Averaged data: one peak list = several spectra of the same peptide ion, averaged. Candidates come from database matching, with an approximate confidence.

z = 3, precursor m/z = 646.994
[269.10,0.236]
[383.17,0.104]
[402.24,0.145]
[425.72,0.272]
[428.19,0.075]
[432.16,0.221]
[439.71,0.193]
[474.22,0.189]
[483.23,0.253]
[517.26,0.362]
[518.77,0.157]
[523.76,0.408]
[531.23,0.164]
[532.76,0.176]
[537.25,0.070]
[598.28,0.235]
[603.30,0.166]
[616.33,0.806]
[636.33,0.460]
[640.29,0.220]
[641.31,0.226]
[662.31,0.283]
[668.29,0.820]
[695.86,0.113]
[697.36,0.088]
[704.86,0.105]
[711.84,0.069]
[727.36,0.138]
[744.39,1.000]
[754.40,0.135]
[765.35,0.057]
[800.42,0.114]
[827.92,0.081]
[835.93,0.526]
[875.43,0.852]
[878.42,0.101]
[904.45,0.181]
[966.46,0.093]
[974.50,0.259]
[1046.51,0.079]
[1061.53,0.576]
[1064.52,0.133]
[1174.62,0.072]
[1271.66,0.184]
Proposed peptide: MHYVHPLSVMQVDNLR
Probability correct: 99%
Chemical formula: C85H135N25O23S2 | Share of listed intensity explained: 92% | Stretches of unproven order: N14-R16
Marked peaks: y6 = 744.39, y7 = 875.43, b5 = 668.29, y5 = 616.33, y9 = 1061.53, y14++ = 835.93, y11++ = 636.33, b9-H2O++ = 523.76, y4 = 517.26, b11++ = 662.31, y8 = 974.50, b8++ = 483.23, b2 = 269.10, b10++ = 598.28, prec-NH3+++ = 641.31, b3 = 432.16, a5 = 640.29, b7++ = 439.71, b8-H2O++ = 474.22, y11 = 1271.66, y15++ = 904.45, b9++ = 532.76, y15+++ = 603.30, b4 = 531.23, y3 = 402.24, y6-NH3 = 727.36, y13++ = 754.40, b9 = 1064.52, y12-H2O++ = 695.86, y12++ = 704.86, b6++ = 383.17, b7 = 878.42, b9-H2O = 1046.51, y10 = 1174.62, internal-HYVH = 537.25, b12++ = 711.84, b6 = 765.35

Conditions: Organism(s): Zea mays. Note that fragmentation was by CID.